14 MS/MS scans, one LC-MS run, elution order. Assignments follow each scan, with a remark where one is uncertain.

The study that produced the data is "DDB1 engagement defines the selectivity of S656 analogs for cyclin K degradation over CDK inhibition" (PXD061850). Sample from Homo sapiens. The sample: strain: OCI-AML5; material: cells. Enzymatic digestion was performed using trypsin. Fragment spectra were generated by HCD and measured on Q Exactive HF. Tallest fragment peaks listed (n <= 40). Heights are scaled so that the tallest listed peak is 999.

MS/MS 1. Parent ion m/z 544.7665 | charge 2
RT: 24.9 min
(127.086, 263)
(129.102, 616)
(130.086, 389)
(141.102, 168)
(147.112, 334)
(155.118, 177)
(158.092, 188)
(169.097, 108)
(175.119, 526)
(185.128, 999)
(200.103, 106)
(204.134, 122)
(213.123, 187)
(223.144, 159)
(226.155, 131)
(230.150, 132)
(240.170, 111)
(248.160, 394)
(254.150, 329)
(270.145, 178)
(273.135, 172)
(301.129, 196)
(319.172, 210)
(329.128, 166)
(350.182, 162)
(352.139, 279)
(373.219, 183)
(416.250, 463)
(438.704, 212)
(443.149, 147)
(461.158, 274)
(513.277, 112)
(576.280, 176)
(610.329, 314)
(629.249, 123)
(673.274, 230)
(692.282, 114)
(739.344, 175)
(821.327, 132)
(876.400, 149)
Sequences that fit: {"[Delta:H(2)C(2)]-SVHYC[Carbamidomethyl]PATK": 0.85}
Stretches of unproven order: S1-V2, P6-A7
Peak labels:
(127.086, 263) ?
(129.102, 616) y1-18
(130.086, 389) y1-17
(141.102, 168) int PA-28
(147.112, 334) y1
(155.118, 177) ?
(158.092, 188) ?
(169.097, 108) int PA
(175.119, 526) ?
(185.128, 999) a2
(200.103, 106) ?
(204.134, 122) ?
(213.123, 187) b2
(223.144, 159) ?
(226.155, 131) ?
(230.150, 132) y2-18
(240.170, 111) ?
(248.160, 394) y2
(254.150, 329) ?
(270.145, 178) int PAT
(273.135, 172) int HY-28
(301.129, 196) int HY
(319.172, 210) ?
(329.128, 166) int C[Carbamidomethyl]PA
(350.182, 162) b3
(352.139, 279) ?
(373.219, 183) ?
(416.250, 463) y4
(438.704, 212) y7^2
(443.149, 147) ?
(461.158, 274) int HYC[Carbamidomethyl]
(513.277, 112) ?
(576.280, 176) y5
(610.329, 314) ?
(629.249, 123) ?
(673.274, 230) b5
(692.282, 114) ?
(739.344, 175) y6
(821.327, 132) ?
(876.400, 149) y7

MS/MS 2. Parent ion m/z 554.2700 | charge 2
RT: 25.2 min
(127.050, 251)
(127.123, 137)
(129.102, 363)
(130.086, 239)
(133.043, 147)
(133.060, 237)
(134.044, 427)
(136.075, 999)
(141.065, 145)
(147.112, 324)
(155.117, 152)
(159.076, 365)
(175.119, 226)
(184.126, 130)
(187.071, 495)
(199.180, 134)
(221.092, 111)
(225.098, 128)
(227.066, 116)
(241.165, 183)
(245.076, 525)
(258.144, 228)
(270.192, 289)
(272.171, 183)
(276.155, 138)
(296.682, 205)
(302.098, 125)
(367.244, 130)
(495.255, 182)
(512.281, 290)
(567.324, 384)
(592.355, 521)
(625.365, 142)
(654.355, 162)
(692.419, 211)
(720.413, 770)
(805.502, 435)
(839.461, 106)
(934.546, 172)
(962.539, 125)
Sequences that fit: {"[Delta:H(2)C(2)]-KKNDIYGED": 0.60}
Peak labels:
(127.050, 251) ?
(127.123, 137) a1
(129.102, 363) ?
(130.086, 239) ?
(133.043, 147) ?
(133.060, 237) ?
(134.044, 427) y1
(136.075, 999) Y immonium
(141.065, 145) ?
(147.112, 324) ?
(155.117, 152) b1
(159.076, 365) ?
(175.119, 226) ?
(184.126, 130) ?
(187.071, 495) ?
(199.180, 134) ?
(221.092, 111) ?
(225.098, 128) ?
(227.066, 116) ?
(241.165, 183) ?
(245.076, 525) y2-18
(258.144, 228) ?
(270.192, 289) ?
(272.171, 183) ?
(276.155, 138) ?
(296.682, 205) ?
(302.098, 125) y3-18
(367.244, 130) ?
(495.255, 182) b4-17
(512.281, 290) b4
(567.324, 384) ?
(592.355, 521) ?
(625.365, 142) b5
(654.355, 162) ?
(692.419, 211) ?
(720.413, 770) ?
(805.502, 435) ?
(839.461, 106) ?
(934.546, 172) ?
(962.539, 125) ?

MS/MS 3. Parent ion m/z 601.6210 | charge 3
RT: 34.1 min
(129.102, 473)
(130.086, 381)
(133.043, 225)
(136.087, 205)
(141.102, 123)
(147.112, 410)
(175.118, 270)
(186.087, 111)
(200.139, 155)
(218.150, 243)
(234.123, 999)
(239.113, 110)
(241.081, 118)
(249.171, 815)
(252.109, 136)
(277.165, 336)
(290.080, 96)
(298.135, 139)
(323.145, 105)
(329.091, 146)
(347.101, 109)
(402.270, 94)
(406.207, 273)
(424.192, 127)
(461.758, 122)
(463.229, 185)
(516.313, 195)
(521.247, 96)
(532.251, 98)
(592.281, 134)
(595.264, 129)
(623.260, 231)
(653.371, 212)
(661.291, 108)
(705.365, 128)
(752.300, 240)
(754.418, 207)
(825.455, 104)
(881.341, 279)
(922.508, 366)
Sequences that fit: {"[Delta:H(2)C(2)]-IHEGC[Carbamidomethyl]EEPATHNALAK": 0.90}
Stretches of unproven order: I1-H2, A13-L14
Peak labels:
(129.102, 473) y1-18
(130.086, 381) y1-17
(133.043, 225) C(cam) immonium
(136.087, 205) ?
(141.102, 123) ?
(147.112, 410) y1
(175.118, 270) ?
(186.087, 111) int NA
(200.139, 155) y2-18
(218.150, 243) y2
(234.123, 999) ?
(239.113, 110) int TH
(241.081, 118) ?
(249.171, 815) a2
(252.109, 136) int HN
(277.165, 336) b2
(290.080, 96) int C[Carbamidomethyl]E
(298.135, 139) ?
(323.145, 105) int HNA
(329.091, 146) int EGC[Carbamidomethyl]-18
(347.101, 109) int EGC[Carbamidomethyl]
(402.270, 94) y4
(406.207, 273) b3
(424.192, 127) int ATHN
(461.758, 122) y9^2
(463.229, 185) b4
(516.313, 195) y5
(521.247, 96) int PATHN
(532.251, 98) ?
(592.281, 134) int PATHNA
(595.264, 129) a5
(623.260, 231) b5
(653.371, 212) y6
(661.291, 108) ?
(705.365, 128) ?
(752.300, 240) b6
(754.418, 207) y7
(825.455, 104) y8
(881.341, 279) b7
(922.508, 366) y9

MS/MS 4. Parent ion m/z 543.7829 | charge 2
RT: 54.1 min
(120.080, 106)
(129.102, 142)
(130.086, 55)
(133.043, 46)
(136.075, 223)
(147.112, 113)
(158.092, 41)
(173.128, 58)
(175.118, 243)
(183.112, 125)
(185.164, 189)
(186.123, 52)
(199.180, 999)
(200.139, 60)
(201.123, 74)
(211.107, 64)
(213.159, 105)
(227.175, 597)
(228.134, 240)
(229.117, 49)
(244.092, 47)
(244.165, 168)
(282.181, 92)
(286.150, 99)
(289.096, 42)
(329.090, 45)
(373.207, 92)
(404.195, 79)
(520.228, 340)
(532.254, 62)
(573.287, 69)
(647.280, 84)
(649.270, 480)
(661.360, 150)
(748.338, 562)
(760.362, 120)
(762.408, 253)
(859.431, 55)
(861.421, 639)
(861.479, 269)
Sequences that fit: {"LNVLDQC[Carbamidomethyl]PK": 0.99}
Stretches of unproven order: L1-N2
Peak labels:
(120.080, 106) ?
(129.102, 142) y1-18
(130.086, 55) y1-17
(133.043, 46) C(cam) immonium
(136.075, 223) ?
(147.112, 113) y1
(158.092, 41) ?
(173.128, 58) ?
(175.118, 243) ?
(183.112, 125) ?
(185.164, 189) ?
(186.123, 52) ?
(199.180, 999) ?
(200.139, 60) a2
(201.123, 74) ?
(211.107, 64) b2-17
(213.159, 105) ?
(227.175, 597) ?
(228.134, 240) b2
(229.117, 49) ?
(244.092, 47) ?
(244.165, 168) y2
(282.181, 92) ?
(286.150, 99) ?
(289.096, 42) ?
(329.090, 45) ?
(373.207, 92) ?
(404.195, 79) y3
(520.228, 340) ?
(532.254, 62) y4
(573.287, 69) ?
(647.280, 84) y5
(649.270, 480) ?
(661.360, 150) ?
(748.338, 562) ?
(760.362, 120) y6
(762.408, 253) ?
(859.431, 55) y7
(861.421, 639) ?
(861.479, 269) ?

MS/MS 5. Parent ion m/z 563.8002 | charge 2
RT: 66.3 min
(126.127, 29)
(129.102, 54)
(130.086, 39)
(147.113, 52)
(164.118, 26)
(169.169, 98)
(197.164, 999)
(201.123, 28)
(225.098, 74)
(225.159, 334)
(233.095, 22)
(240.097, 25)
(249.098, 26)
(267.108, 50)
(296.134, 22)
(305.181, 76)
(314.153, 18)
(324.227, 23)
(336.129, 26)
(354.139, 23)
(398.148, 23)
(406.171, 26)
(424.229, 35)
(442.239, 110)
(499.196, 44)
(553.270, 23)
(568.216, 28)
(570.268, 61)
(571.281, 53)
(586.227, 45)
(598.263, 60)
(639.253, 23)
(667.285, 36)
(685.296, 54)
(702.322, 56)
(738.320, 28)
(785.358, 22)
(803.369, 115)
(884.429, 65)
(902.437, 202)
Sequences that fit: {"[Delta:H(2)C(2)]-VVVTMEHSAK": 0.85}
Stretches of unproven order: V1-V2, S8-A9
Peak labels:
(126.127, 29) ?
(129.102, 54) y1-18
(130.086, 39) y1-17
(147.113, 52) y1
(164.118, 26) ?
(169.169, 98) ?
(197.164, 999) a2
(201.123, 28) y2-17
(225.098, 74) int HS
(225.159, 334) b2
(233.095, 22) int TM
(240.097, 25) ?
(249.098, 26) int EH-18
(267.108, 50) int EH
(296.134, 22) int HSA
(305.181, 76) y3
(314.153, 18) ?
(324.227, 23) b3
(336.129, 26) int EHS-18
(354.139, 23) int EHS
(398.148, 23) int MEH
(406.171, 26) ?
(424.229, 35) y4-18
(442.239, 110) y4
(499.196, 44) int TMEH
(553.270, 23) y5-18
(568.216, 28) ?
(570.268, 61) ?
(571.281, 53) y5
(586.227, 45) ?
(598.263, 60) ?
(639.253, 23) ?
(667.285, 36) ?
(685.296, 54) y6-17
(702.322, 56) y6
(738.320, 28) ?
(785.358, 22) y7-18
(803.369, 115) y7
(884.429, 65) y8-18
(902.437, 202) y8

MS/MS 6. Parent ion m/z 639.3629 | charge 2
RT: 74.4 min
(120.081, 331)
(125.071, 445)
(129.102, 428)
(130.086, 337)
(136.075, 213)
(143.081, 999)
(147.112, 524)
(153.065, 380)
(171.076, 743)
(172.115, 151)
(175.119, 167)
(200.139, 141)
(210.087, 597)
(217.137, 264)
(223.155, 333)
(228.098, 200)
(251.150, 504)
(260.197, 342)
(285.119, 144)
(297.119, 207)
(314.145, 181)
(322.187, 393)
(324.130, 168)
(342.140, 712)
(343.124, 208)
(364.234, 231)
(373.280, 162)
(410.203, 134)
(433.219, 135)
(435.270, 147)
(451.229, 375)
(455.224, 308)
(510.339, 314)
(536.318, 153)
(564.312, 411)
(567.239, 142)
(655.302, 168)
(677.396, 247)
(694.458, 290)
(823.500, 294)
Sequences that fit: {"[Delta:H(2)C(2)]-GSGNLEAIHIIK": 0.90}
Stretches of unproven order: G1-S2
Peak labels:
(120.081, 331) ?
(125.071, 445) ?
(129.102, 428) y1-18
(130.086, 337) y1-17
(136.075, 213) ?
(143.081, 999) a2
(147.112, 524) y1
(153.065, 380) b2-18
(171.076, 743) b2
(172.115, 151) ?
(175.119, 167) ?
(200.139, 141) ?
(210.087, 597) b3-18
(217.137, 264) ?
(223.155, 333) int IH-28
(228.098, 200) b3
(251.150, 504) int IH
(260.197, 342) y2
(285.119, 144) ?
(297.119, 207) ?
(314.145, 181) a4
(322.187, 393) int AIH
(324.130, 168) b4-18
(342.140, 712) b4
(343.124, 208) ?
(364.234, 231) int IHI
(373.280, 162) y3
(410.203, 134) ?
(433.219, 135) ?
(435.270, 147) int AIHI
(451.229, 375) int EAIH
(455.224, 308) b5
(510.339, 314) y4
(536.318, 153) ?
(564.312, 411) ?
(567.239, 142) b6-17
(655.302, 168) b7
(677.396, 247) ?
(694.458, 290) y6
(823.500, 294) y7

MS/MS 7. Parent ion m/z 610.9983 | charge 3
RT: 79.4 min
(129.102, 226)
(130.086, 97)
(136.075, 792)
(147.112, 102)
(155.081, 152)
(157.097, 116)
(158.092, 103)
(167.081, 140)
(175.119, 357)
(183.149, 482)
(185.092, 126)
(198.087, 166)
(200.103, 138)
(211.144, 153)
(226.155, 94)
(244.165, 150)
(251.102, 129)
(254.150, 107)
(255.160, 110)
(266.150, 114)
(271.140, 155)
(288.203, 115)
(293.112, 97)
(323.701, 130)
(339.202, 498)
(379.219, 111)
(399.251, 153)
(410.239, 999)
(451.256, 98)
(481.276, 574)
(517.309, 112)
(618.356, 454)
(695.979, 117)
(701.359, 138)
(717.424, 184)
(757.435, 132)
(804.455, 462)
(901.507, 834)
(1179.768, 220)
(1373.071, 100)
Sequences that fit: {"[Delta:H(2)C(2)]-ALQAAYGASAPSVTSAALR": 0.90}
Stretches of unproven order: A1-L2, Y6-G7, A8-A10, S15-A17
Peak labels:
(129.102, 226) ?
(130.086, 97) ?
(136.075, 792) Y immonium
(147.112, 102) ?
(155.081, 152) ?
(157.097, 116) int PS-28
(158.092, 103) y1-17
(167.081, 140) int PS-18
(175.119, 357) y1
(183.149, 482) a2
(185.092, 126) int PS
(198.087, 166) ?
(200.103, 138) int QA
(211.144, 153) b2
(226.155, 94) ?
(244.165, 150) ?
(251.102, 129) ?
(254.150, 107) ?
(255.160, 110) ?
(266.150, 114) ?
(271.140, 155) int QAA
(288.203, 115) y2
(293.112, 97) ?
(323.701, 130) ?
(339.202, 498) b3
(379.219, 111) ?
(399.251, 153) ?
(410.239, 999) b4
(451.256, 98) y9^2
(481.276, 574) b5
(517.309, 112) y5
(618.356, 454) y6
(695.979, 117) ?
(701.359, 138) b7
(717.424, 184) y7
(757.435, 132) ?
(804.455, 462) y8
(901.507, 834) y9
(1179.768, 220) ?
(1373.071, 100) ?

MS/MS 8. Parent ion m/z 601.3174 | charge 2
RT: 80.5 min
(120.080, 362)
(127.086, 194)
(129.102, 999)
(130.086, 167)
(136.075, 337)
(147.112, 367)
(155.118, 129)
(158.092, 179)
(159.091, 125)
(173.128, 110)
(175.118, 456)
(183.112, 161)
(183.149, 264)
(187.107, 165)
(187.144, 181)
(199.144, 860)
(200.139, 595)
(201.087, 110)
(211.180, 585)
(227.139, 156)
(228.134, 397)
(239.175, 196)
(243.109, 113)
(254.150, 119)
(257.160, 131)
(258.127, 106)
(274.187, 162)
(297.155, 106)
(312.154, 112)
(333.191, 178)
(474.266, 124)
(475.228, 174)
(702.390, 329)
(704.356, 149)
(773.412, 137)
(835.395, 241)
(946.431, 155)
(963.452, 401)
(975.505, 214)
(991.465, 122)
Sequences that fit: {"[Delta:H(2)C(2)]-IVQMTEAEVR": 0.80}
Peak labels:
(120.080, 362) ?
(127.086, 194) ?
(129.102, 999) ?
(130.086, 167) ?
(136.075, 337) ?
(147.112, 367) ?
(155.118, 129) ?
(158.092, 179) y1-17
(159.091, 125) ?
(173.128, 110) ?
(175.118, 456) y1
(183.112, 161) ?
(183.149, 264) ?
(187.107, 165) ?
(187.144, 181) ?
(199.144, 860) ?
(200.139, 595) ?
(201.087, 110) ?
(211.180, 585) a2
(227.139, 156) ?
(228.134, 397) ?
(239.175, 196) b2
(243.109, 113) ?
(254.150, 119) ?
(257.160, 131) y2-17
(258.127, 106) ?
(274.187, 162) y2
(297.155, 106) ?
(312.154, 112) ?
(333.191, 178) ?
(474.266, 124) y4
(475.228, 174) ?
(702.390, 329) ?
(704.356, 149) y6
(773.412, 137) ?
(835.395, 241) y7
(946.431, 155) y8-17
(963.452, 401) y8
(975.505, 214) ?
(991.465, 122) ?

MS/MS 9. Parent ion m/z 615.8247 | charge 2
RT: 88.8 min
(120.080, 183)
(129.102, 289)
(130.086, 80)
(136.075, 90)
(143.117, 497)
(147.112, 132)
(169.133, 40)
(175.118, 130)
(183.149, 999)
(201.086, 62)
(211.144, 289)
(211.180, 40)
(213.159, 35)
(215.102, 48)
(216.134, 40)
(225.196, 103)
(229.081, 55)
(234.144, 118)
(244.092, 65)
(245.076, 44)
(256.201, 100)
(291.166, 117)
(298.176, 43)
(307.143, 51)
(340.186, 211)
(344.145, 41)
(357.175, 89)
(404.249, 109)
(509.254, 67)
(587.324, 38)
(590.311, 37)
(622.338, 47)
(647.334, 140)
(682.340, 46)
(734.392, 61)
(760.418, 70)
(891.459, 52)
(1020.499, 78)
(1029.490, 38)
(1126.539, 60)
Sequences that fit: {"[Delta:H(2)C(2)]-AIEMLGGELGSK": 0.85}
Stretches of unproven order: A1-I2, G7-E8
Peak labels:
(120.080, 183) ?
(129.102, 289) y1-18
(130.086, 80) y1-17
(136.075, 90) ?
(143.117, 497) ?
(147.112, 132) y1
(169.133, 40) ?
(175.118, 130) ?
(183.149, 999) a2
(201.086, 62) ?
(211.144, 289) b2
(211.180, 40) ?
(213.159, 35) ?
(215.102, 48) ?
(216.134, 40) y2-18
(225.196, 103) ?
(229.081, 55) ?
(234.144, 118) y2
(244.092, 65) int GGE
(245.076, 44) ?
(256.201, 100) ?
(291.166, 117) y3
(298.176, 43) ?
(307.143, 51) ?
(340.186, 211) b3
(344.145, 41) ?
(357.175, 89) int LGGE
(404.249, 109) y4
(509.254, 67) ?
(587.324, 38) ?
(590.311, 37) y6
(622.338, 47) ?
(647.334, 140) y7
(682.340, 46) ?
(734.392, 61) ?
(760.418, 70) y8
(891.459, 52) y9
(1020.499, 78) y10
(1029.490, 38) ?
(1126.539, 60) ?

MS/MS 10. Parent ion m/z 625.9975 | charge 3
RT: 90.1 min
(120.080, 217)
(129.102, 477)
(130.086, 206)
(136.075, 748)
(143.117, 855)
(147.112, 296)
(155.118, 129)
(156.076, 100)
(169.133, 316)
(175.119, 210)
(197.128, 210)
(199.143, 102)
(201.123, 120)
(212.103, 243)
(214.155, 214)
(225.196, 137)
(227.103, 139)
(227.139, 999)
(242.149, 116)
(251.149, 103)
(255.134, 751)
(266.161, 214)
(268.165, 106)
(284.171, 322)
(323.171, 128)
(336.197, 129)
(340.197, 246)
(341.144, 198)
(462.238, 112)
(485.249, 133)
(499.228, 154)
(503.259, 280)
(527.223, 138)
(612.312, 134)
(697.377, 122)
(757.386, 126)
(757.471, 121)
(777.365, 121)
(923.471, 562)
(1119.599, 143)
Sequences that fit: {"[Delta:H(2)C(2)]-LDPNKYPVPENWLHK": 0.35}
Peak labels:
(120.080, 217) ?
(129.102, 477) y1-18
(130.086, 206) y1-17
(136.075, 748) Y immonium
(143.117, 855) ?
(147.112, 296) y1
(155.118, 129) ?
(156.076, 100) ?
(169.133, 316) int PV-28
(175.119, 210) ?
(197.128, 210) int PV
(199.143, 102) ?
(201.123, 120) ?
(212.103, 243) int PN
(214.155, 214) ?
(225.196, 137) ?
(227.103, 139) int PE
(227.139, 999) a2
(242.149, 116) ?
(251.149, 103) int LH
(255.134, 751) b2
(266.161, 214) y2-18
(268.165, 106) ?
(284.171, 322) y2
(323.171, 128) ?
(336.197, 129) ?
(340.197, 246) int PNK
(341.144, 198) int PEN
(462.238, 112) y7^2
(485.249, 133) ?
(499.228, 154) ?
(503.259, 280) y8-17^2
(527.223, 138) int PENW
(612.312, 134) ?
(697.377, 122) y5
(757.386, 126) b6
(757.471, 121) ?
(777.365, 121) int PENWLH
(923.471, 562) y7
(1119.599, 143) y9

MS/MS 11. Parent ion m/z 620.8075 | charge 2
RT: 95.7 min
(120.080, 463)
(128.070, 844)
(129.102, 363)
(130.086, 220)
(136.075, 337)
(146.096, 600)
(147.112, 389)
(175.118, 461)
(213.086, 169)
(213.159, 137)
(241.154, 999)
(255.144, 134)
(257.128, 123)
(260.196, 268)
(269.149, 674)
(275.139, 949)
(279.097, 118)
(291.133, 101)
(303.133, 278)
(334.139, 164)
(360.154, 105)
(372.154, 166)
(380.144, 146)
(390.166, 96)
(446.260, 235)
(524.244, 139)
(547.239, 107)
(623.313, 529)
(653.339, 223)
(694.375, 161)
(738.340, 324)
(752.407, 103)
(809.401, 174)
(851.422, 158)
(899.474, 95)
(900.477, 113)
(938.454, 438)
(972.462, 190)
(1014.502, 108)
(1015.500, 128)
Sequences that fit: {"[Delta:H(2)C(2)]-IEYDTFGELK": 0.85}
Stretches of unproven order: I1-E2, T5-F6, G7-E8
Peak labels:
(120.080, 463) F immonium
(128.070, 844) ?
(129.102, 363) y1-18
(130.086, 220) y1-17
(136.075, 337) Y immonium
(146.096, 600) ?
(147.112, 389) y1
(175.118, 461) ?
(213.086, 169) ?
(213.159, 137) ?
(241.154, 999) a2
(255.144, 134) ?
(257.128, 123) ?
(260.196, 268) y2
(269.149, 674) b2
(275.139, 949) ?
(279.097, 118) ?
(291.133, 101) ?
(303.133, 278) ?
(334.139, 164) int FGE
(360.154, 105) ?
(372.154, 166) ?
(380.144, 146) int YDT
(390.166, 96) ?
(446.260, 235) y4
(524.244, 139) ?
(547.239, 107) b4
(623.313, 529) ?
(653.339, 223) ?
(694.375, 161) y6
(738.340, 324) ?
(752.407, 103) ?
(809.401, 174) y7
(851.422, 158) ?
(899.474, 95) ?
(900.477, 113) ?
(938.454, 438) ?
(972.462, 190) y8
(1014.502, 108) ?
(1015.500, 128) ?

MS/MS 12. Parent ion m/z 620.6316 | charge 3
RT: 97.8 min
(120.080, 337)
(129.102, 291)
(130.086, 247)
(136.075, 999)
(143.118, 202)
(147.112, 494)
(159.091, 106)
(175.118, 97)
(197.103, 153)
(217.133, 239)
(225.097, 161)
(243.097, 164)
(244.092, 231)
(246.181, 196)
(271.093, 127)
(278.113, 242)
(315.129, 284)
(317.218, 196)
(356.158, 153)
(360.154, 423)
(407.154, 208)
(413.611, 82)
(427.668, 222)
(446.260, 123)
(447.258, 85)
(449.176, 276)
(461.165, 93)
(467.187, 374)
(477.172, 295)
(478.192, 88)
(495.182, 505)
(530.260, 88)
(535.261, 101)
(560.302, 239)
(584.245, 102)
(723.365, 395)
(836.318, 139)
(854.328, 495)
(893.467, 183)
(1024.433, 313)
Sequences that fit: {"[Delta:H(2)C(2)]-EDSHPFDLGLYNEAVK": 0.90}
Stretches of unproven order: E1-D2, S3-H4, P5-D7
Peak labels:
(120.080, 337) F immonium
(129.102, 291) y1-18
(130.086, 247) y1-17
(136.075, 999) Y immonium
(143.118, 202) ?
(147.112, 494) y1
(159.091, 106) ?
(175.118, 97) ?
(197.103, 153) int SH-28
(217.133, 239) ?
(225.097, 161) int SH
(243.097, 164) a2
(244.092, 231) int NE
(246.181, 196) y2
(271.093, 127) b2
(278.113, 242) int YN
(315.129, 284) int NEA
(317.218, 196) y3
(356.158, 153) ?
(360.154, 423) int PFD
(407.154, 208) int YNE
(413.611, 82) ?
(427.668, 222) b7^2
(446.260, 123) y4
(447.258, 85) int LGLY
(449.176, 276) ?
(461.165, 93) ?
(467.187, 374) a4
(477.172, 295) b4-18
(478.192, 88) int YNEA
(495.182, 505) b4
(530.260, 88) int PFDLG
(535.261, 101) ?
(560.302, 239) y5
(584.245, 102) ?
(723.365, 395) y6
(836.318, 139) b7-18
(854.328, 495) b7
(893.467, 183) y8
(1024.433, 313) b9

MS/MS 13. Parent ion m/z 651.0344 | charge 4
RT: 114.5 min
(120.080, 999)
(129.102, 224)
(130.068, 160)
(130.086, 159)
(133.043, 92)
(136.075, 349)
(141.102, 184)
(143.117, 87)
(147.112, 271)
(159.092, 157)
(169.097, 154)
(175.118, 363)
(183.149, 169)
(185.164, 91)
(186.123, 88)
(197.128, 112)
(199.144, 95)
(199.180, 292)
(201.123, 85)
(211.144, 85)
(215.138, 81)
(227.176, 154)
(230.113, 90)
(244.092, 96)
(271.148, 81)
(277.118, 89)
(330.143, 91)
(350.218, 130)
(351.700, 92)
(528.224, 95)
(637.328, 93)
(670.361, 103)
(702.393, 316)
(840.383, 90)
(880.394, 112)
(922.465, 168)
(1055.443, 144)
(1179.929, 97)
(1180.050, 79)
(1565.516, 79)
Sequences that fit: no confident match

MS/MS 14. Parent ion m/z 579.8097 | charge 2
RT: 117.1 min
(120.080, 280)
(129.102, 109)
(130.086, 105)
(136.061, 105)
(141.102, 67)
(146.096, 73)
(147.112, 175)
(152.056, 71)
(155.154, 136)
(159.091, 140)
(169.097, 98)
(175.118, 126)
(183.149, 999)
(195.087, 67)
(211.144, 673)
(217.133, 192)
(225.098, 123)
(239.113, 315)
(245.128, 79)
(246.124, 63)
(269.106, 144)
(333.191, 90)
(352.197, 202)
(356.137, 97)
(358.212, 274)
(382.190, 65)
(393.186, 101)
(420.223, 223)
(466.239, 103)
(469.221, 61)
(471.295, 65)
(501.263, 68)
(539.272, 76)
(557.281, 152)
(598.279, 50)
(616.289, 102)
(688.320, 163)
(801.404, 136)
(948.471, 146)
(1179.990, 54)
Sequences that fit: {"[Delta:H(2)C(2)]-LAFLMHSWK": 0.90}
Stretches of unproven order: L1-A2
Peak labels:
(120.080, 280) F immonium
(129.102, 109) y1-18
(130.086, 105) y1-17
(136.061, 105) ?
(141.102, 67) ?
(146.096, 73) ?
(147.112, 175) y1
(152.056, 71) ?
(155.154, 136) ?
(159.091, 140) W immonium
(169.097, 98) ?
(175.118, 126) ?
(183.149, 999) a2
(195.087, 67) ?
(211.144, 673) b2
(217.133, 192) ?
(225.098, 123) int HS
(239.113, 315) ?
(245.128, 79) ?
(246.124, 63) ?
(269.106, 144) int MH
(333.191, 90) y2
(352.197, 202) ?
(356.137, 97) int MHS
(358.212, 274) b3
(382.190, 65) int LMH
(393.186, 101) ?
(420.223, 223) y3
(466.239, 103) ?
(469.221, 61) int LMHS
(471.295, 65) b4
(501.263, 68) ?
(539.272, 76) y4-18
(557.281, 152) y4
(598.279, 50) ?
(616.289, 102) ?
(688.320, 163) y5
(801.404, 136) y6
(948.471, 146) y7
(1179.990, 54) ?